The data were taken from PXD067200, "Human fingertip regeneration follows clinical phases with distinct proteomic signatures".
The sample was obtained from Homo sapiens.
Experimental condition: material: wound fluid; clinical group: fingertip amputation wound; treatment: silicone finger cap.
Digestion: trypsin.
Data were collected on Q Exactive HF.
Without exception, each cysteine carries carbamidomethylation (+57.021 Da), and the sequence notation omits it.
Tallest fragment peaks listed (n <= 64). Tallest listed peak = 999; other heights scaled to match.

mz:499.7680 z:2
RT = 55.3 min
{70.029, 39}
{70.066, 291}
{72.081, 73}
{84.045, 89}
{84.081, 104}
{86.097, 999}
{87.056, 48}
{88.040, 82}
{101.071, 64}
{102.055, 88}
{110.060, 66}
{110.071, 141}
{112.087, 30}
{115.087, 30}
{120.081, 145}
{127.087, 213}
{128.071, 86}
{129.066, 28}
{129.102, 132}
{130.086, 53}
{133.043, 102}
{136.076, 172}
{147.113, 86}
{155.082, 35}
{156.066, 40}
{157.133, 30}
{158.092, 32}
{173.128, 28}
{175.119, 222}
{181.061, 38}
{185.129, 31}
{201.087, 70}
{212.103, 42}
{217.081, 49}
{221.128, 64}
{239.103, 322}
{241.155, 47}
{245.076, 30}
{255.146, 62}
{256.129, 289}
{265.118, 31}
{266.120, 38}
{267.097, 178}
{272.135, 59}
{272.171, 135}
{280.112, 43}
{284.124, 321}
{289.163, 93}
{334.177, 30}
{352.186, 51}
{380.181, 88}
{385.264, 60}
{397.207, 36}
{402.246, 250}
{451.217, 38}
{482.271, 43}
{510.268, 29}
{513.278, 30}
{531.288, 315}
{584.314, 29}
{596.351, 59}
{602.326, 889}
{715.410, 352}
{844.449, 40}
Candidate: (+26.02)-QEIAEINR (85%)
Mods: an acetaldehyde adduct on the N-terminus
Intensity explained: 63%
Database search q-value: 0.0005
Order not shown by the fragments: none
Matched peaks: 86.097 immonium L/I, 602.326 y5+, 715.410 y6+, 284.124 b2+, 531.288 y4+, 256.129 a2+, 402.246 y3+, 175.119 y1+, 127.087 a1+, 267.097 b2-NH3+, 289.163 y2+, 84.045 immonium E-H2O, 102.055 immonium E, 380.181 b3-NH3+, 201.087 int. AE, 101.071 immonium Q, 272.135 y2-NH3+, 87.056 immonium N, 844.449 y7+, 451.217 b4-NH3+, 397.207 b3+, 155.082 b1+, 158.092 y1-NH3+, 185.129 int. IA, 157.133 int. IA-CO, 513.278 y4-H2O+, 112.087 immonium R-NH3, 584.314 y5-H2O+